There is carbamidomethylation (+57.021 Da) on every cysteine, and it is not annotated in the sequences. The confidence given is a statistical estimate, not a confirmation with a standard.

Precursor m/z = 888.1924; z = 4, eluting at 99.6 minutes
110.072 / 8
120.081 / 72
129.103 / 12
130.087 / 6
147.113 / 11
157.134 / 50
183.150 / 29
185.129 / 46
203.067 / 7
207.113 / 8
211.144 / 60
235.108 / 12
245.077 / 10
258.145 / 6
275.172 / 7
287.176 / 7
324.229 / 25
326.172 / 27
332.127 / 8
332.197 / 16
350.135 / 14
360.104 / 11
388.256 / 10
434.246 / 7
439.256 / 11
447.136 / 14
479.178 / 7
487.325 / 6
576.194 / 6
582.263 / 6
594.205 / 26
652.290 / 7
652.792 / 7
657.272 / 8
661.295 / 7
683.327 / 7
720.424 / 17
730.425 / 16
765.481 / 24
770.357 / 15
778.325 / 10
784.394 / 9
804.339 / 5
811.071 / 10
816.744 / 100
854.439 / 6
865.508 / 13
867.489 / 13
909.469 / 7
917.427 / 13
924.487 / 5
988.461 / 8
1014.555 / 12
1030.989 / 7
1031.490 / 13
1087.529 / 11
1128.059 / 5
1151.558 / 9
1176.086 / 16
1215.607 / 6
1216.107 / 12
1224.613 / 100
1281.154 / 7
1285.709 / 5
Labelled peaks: y22++ 1224.613, y22+++ 816.744, imm(F) 120.081, internal PL 211.144, a2 157.134, b2 185.129, internal PL-CO 183.150, internal DPL 326.172, internal PLL 324.229, b3 332.197, y21++ 1176.086, y6 730.425, internal FSD 350.135, internal SDED 447.136, y7 867.489, y8 1014.555, y22-NH3++ 1216.107, internal FS 235.108, y1-H2O 129.103, y1 147.113, internal DED 360.104, internal DPLL 439.256, b7 778.325, y3 388.256, internal DE 245.077, y21+++ 784.394, internal FS-CO 207.113, internal FSD-H2O 332.127, imm(H) 110.072, b9 988.461, y2 275.172, y23++ 1281.154, y7++ 434.246, internal SD 203.067, internal FSDE 479.178, y22-H2O++ 1215.607, y23+++ 854.439, y4 487.325, y2-NH3 258.145, y1-NH3 130.087, y25+++ 924.487, y11 1285.709
Best candidate: AIFSDEDPLLPPAMGEHTVNESAIFHGWVLQK as its M+1 isotope
Conf.: fairly high
Modifications: none
Chemical formula: C162H242N40O48S
Explained intensity: 78%
Bonds covered: 14 of 31
Source protein: Conserved oligomeric Golgi complex subunit 8 (COG8, Q96MW5)
Observed mass: 3548.740 Da (M+1 peak)
Order taken from the database: A1-I2, S4-D7, P8-L9, P12-E21, S22-I24, G27-W28

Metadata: The sample analysed here came from Homo sapiens. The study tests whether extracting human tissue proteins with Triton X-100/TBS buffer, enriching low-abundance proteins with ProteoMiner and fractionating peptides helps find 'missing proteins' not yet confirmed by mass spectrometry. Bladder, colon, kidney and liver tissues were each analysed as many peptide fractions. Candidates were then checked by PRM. Experimental condition: material: bladder tissue; method: LC-MS/MS, Q Exactive HF. Enzymatic digestion was performed using trypsin. Fragmented by HCD.